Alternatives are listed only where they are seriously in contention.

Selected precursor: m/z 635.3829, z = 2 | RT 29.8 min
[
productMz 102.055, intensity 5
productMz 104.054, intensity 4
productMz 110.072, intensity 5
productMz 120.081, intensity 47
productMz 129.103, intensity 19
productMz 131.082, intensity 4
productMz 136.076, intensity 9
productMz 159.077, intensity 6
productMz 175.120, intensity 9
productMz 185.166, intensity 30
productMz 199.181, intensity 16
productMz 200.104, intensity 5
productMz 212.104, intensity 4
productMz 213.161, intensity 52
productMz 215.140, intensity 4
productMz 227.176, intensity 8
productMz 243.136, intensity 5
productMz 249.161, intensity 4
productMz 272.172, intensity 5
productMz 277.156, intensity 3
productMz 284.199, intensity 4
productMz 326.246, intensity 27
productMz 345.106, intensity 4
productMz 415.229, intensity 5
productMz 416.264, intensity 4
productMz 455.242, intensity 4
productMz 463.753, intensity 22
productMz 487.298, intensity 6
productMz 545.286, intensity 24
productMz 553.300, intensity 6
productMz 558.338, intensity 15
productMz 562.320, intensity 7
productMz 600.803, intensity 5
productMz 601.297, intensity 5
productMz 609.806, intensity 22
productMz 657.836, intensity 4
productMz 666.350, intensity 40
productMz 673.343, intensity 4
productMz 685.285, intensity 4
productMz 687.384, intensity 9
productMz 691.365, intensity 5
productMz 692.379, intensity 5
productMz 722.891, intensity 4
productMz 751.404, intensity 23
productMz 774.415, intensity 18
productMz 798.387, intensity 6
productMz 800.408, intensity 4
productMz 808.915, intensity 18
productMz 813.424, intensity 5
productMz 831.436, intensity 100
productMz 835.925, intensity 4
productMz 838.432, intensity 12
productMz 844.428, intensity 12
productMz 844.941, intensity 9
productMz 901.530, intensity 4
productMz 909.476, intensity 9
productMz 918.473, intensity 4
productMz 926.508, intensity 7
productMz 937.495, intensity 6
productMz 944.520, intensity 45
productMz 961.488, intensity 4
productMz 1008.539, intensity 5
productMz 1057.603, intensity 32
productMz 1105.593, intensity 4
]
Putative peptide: LVLLGSEAAAVAR (almost certain)
Mods: none
Cleavages seen: 9 of 12
Order taken from the database: L1-V2, A10-A12
Annotated peaks: 102.055 = imm(E); 175.120 = y1; 185.166 = a2; 199.181 = internal-LL-CO; 213.161 = b2; 227.176 = internal-LL; 284.199 = internal-LLG; 326.246 = b3; 416.264 = y4; 487.298 = y5; 558.338 = y6; 687.384 = y7; 774.415 = y8; 813.424 = y9-H2O; 831.436 = y9; 926.508 = y10-H2O; 944.520 = y10; 1057.603 = y11
Further peaks fit a co-eluting peptide: MDKYIFPAVFETGEKK (3+, m/z 635.00): 562.320 = y5; 691.365 = y6; 798.387 = b6; 838.432 = y7; 1008.539 = y9; 1105.593 = y10

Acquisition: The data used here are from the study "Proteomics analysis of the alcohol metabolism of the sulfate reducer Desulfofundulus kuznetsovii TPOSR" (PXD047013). The sample originates from Desulfofundulus sp. TPOSR. Experimental condition: strain: TPOSR (DSM 110707); genome: GCF_011393055.1; material: cells; treatment: lactate (20 mM) as electron donor; time: mid-exponential phase. Protein digestion was performed with trypsin. Note that the data were acquired on Orbitrap Exploris 480 with HCD fragmentation.